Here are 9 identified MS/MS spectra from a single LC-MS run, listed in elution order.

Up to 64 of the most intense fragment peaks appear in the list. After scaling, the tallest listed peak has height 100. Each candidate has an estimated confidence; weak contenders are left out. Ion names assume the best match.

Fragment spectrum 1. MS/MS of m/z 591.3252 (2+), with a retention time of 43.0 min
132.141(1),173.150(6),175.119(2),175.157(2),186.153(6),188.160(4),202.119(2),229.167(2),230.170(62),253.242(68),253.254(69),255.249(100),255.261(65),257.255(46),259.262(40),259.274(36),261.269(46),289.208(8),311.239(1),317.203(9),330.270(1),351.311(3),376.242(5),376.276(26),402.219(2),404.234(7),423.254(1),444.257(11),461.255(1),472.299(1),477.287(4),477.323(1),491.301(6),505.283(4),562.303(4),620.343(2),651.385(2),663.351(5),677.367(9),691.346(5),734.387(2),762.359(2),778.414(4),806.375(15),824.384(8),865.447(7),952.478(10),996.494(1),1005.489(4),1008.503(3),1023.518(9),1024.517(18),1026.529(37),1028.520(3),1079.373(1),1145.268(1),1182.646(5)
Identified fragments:
376.276: y1 +K[+229.1629]
491.301: y2 +D
620.343: y3 +E
677.367: y4 +G
778.414: y5 +T
865.447: y6 +S
317.203: b1 +[+229.1629]-S
404.234: b2 +S
505.283: b3 +T
562.303: b4 +G
691.346: b5 +E
806.375: b6 +D
289.208: a1
376.242: a2
477.287: a3
663.351: a5
230.170: whole tag
Best match: [+229.1629]-SSTGEDK[+229.1629]
Estimated probability: 90%
Chemical formula: C43[13C]8H86N10[15N]2O19
Explained intensity: 23%
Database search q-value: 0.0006

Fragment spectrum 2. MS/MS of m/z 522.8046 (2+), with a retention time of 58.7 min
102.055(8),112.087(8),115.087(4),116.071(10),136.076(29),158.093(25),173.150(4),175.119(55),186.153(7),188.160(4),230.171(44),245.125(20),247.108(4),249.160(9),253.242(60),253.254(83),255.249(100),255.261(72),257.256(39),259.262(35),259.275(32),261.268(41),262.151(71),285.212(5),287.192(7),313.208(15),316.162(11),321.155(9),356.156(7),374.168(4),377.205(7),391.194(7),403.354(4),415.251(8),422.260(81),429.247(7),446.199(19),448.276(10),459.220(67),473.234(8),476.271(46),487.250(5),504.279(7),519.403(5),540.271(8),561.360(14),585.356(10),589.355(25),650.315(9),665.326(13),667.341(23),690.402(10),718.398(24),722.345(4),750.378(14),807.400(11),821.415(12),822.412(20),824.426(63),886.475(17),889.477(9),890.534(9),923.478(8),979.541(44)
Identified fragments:
175.119: y1 +R
287.192: b1 +[+229.1629]-G
415.251: b2 +Q
585.356: b4 +IG
158.093: y1-NH3
102.055: immonium E
112.087: immonium R-NH3
230.171: whole tag
Best match: [+229.1629]-GQIGVGER
Estimated probability: 90%
Chemical formula: C41[13C]4H78N13[15N]O14
Explained intensity: 11%
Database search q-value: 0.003

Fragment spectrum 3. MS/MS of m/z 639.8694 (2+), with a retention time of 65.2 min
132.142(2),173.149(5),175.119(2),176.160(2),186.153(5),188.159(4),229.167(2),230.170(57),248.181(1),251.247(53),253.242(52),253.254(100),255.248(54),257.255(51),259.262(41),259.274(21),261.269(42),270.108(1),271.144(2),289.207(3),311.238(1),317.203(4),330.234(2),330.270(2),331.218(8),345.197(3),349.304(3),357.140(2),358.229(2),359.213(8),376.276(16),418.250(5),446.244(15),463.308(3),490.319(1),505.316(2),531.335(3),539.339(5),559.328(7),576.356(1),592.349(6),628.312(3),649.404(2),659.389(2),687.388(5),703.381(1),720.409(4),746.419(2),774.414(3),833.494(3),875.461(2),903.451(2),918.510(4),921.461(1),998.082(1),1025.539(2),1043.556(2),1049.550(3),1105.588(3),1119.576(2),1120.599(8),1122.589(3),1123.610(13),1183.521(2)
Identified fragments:
376.276: y1 +K[+229.1629]
505.316: y2 +E
592.349: y3 +S
720.409: y4 +Q
833.494: y5 +L
317.203: b1 +[+229.1629]-S
446.244: b2 +E
559.328: b3 +L
687.388: b4 +Q
774.414: b5 +S
903.451: b6 +E
703.381: y4-NH3
289.207: a1
418.250: a2
531.335: a3
659.389: a4
746.419: a5
875.461: a6
230.170: whole tag
Best match: [+229.1629]-SELQSEK[+229.1629]
Estimated probability: 90%
Chemical formula: C49[13C]8H97N11[15N]2O19
Explained intensity: 21%
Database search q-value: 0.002

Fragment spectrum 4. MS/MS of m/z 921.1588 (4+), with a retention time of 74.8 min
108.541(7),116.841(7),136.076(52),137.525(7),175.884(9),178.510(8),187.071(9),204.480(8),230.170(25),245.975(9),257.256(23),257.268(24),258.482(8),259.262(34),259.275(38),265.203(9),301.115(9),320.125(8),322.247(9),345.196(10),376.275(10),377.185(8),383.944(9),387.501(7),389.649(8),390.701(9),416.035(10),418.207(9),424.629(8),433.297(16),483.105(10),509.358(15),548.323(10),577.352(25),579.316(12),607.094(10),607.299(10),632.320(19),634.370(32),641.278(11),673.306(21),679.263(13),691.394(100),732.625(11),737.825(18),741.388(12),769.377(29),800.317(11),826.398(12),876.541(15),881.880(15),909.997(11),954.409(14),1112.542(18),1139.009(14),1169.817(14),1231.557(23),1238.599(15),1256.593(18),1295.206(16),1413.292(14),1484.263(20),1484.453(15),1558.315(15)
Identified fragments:
376.275: y1 +K[+229.1629]
433.297: y2 +G
577.352: y4 +GS
634.370: y5 +G
691.394: y6 +G
1112.542: y11
1256.593: y13 +SG
632.320: b6
769.377: b7 +H
826.398: b8 +G
1231.557: b13
673.306: b15^2 +GG
737.825: b16^2 +E
881.880: b20^2
1238.599: y13-H2O
954.409: b21-H2O^2
187.071: int(GE)
301.115: int(GGGE)
136.076: immonium Y
230.170: whole tag
Best match: [+229.1629]-GGSGGSHGGGSGFGGESGGSYGGGEEASGSGGGYGGGSGK[+229.1629]
Estimated probability: 90%
Chemical formula: C143[13C]8H223N45[15N]2O61
Explained intensity: 47%
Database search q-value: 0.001

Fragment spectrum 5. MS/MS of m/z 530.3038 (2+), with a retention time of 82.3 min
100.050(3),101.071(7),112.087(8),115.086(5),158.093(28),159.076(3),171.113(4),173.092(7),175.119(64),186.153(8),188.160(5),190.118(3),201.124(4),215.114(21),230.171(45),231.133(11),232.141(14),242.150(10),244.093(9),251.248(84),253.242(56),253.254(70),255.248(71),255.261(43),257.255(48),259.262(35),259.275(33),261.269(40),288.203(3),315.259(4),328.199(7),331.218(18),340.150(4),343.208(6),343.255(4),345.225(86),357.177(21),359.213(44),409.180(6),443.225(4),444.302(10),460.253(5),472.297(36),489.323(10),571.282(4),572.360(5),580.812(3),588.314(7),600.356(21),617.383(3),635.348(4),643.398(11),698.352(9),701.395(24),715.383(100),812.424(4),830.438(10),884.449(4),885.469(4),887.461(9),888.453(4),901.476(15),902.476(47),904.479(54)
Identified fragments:
175.119: y1 +R
232.141: y2 +G
345.225: y3 +L
460.253: y4 +D
588.314: y5 +Q
701.395: y6 +L
359.213: b1 +[+229.1629]-E
472.297: b2 +L
600.356: b3 +Q
715.383: b4 +D
158.093: y1-NH3
215.114: y2-NH3
328.199: y3-NH3
443.225: y4-NH3
571.282: y5-NH3
698.352: b4-NH3
331.218: a1
444.302: a2
572.360: a3
357.177: int(LQD)
101.071: immonium Q
112.087: immonium R-NH3
230.171: whole tag
Best match: [+229.1629]-ELQDLGR
Estimated probability: 99%
Chemical formula: C42[13C]4H79N12[15N]O15
Explained intensity: 43%
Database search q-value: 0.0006

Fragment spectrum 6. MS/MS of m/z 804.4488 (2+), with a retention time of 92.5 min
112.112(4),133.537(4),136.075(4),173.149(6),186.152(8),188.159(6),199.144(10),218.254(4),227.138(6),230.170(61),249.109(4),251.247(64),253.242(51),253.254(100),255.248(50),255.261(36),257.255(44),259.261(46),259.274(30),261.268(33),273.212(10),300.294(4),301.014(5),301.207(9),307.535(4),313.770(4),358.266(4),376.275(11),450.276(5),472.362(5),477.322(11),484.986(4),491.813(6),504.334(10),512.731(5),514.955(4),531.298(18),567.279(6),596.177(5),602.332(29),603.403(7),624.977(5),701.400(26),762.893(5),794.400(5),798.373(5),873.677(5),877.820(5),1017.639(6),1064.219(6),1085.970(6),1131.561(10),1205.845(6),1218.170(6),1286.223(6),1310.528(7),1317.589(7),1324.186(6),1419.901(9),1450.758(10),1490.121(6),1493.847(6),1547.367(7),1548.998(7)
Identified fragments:
376.275: y1 +K[+229.1629]
477.322: y2 +T
794.400: y5 +SDD
301.207: b1 +[+229.1629]-A
531.298: b3 +TE
602.332: b4 +A
701.400: b5 +V
1131.561: b9
358.266: y1-H2O
273.212: a1
230.170: whole tag
Best match: [+229.1629]-ATEAVLSDDTK[+229.1629]
Estimated probability: 90%
Chemical formula: C63[13C]8H120N14[15N]2O25
Explained intensity: 21%
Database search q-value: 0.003

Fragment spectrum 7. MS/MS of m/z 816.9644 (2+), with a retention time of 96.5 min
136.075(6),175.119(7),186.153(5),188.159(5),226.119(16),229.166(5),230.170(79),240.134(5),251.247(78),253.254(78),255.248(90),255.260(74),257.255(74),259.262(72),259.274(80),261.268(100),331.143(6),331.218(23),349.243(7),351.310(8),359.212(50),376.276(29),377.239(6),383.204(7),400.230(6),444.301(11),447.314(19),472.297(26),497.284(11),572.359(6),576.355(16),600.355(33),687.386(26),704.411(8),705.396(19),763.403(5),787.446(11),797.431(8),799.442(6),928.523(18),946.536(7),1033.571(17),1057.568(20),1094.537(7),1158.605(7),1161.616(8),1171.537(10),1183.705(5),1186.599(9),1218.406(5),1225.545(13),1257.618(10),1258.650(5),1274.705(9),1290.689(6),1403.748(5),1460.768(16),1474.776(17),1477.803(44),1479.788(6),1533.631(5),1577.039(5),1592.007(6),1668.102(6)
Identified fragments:
376.276: y1 +K[+229.1629]
447.314: y2 +A
576.355: y3 +E
705.396: y4 +E
946.536: y6 +QI
1033.571: y7 +S
1161.616: y8 +Q
1274.705: y9 +L
359.212: b1 +[+229.1629]-E
472.297: b2 +L
600.355: b3 +Q
687.386: b4 +S
928.523: b6 +QI
1057.568: b7 +E
1186.599: b8 +E
797.431: b5-H2O
331.218: a1
444.301: a2
572.359: a3
230.170: whole tag
Best match: [+229.1629]-ELQSQIEEAK[+229.1629]
Estimated probability: 99%
Chemical formula: C65[13C]8H123N15[15N]2O24
Explained intensity: 31%
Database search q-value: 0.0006

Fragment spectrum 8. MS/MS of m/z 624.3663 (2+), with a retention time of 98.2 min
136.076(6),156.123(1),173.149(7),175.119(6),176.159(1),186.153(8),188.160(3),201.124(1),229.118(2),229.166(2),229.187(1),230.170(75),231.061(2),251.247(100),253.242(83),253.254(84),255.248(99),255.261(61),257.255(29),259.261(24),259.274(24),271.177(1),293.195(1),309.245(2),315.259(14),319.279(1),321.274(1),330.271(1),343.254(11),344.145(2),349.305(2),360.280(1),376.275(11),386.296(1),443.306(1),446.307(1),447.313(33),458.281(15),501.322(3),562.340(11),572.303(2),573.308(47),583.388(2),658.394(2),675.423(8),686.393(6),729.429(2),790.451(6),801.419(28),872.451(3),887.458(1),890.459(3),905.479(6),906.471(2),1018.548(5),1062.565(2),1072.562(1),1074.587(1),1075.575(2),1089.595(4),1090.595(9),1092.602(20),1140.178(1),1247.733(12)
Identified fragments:
376.275: y1 +K[+229.1629]
447.313: y2 +A
562.340: y3 +D
675.423: y4 +I
790.451: y5 +D
905.479: y6 +D
343.254: b1 +[+229.1629]-I
458.281: b2 +D
573.308: b3 +D
686.393: b4 +I
801.419: b5 +D
872.451: b6 +A
658.394: y4-NH3
315.259: a1
344.145: int(DDI)
230.170: whole tag
Best match: [+229.1629]-IDDIDAK[+229.1629]
Estimated probability: 98%
Chemical formula: C49[13C]8H96N10[15N]2O18
Explained intensity: 31%
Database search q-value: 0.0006

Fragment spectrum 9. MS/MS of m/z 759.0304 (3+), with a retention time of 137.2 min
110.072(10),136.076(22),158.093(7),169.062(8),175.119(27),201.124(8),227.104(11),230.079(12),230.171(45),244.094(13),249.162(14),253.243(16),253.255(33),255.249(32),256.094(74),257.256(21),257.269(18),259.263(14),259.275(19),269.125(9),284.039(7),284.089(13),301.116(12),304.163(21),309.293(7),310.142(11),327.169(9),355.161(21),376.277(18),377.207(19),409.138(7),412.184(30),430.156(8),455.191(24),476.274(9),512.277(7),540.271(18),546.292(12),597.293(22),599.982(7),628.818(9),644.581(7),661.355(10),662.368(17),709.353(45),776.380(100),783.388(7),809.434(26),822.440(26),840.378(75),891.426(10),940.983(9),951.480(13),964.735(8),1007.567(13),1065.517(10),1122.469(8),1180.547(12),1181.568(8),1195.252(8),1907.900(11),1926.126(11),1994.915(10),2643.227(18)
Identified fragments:
175.119: y1 +R
304.163: y2 +E
546.292: y4 +LE
709.353: y5 +Y
822.440: y6 +I
951.480: y7 +E
1065.517: y8 +N
1180.547: y9 +D
377.207: b1 +[+229.1629]-M[+15.9949]
540.271: b2 +Y
597.293: b3 +G
840.378: b5 +QD
158.093: y1-NH3
476.274: b2-CH4SO
661.355: b4-CH4SO
776.380: b5-CH4SO
512.277: a2
301.116: int(GQD)
430.156: int(ADNE)
136.076: immonium Y
230.171: whole tag
Best match: [+229.1629]-M[+15.9949]YGQDLAADNEIYLEER
Estimated probability: 99%
Chemical formula: C95[13C]4H152N23[15N]O35S
Explained intensity: 45%
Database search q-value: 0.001

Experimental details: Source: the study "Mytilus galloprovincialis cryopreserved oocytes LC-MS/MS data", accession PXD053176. The sample was sourced from Mytilus galloprovincialis. Sample conditions: material: oocytes; multiplexed conditions: seawater control, DMSO 1.5 M, ethylene glycol 1.5 M, each cryoprotectant with flash freezing or monitored slow freezing; fraction: 2. The digesting enzyme was trypsin. Instrument: LTQ Orbitrap Elite.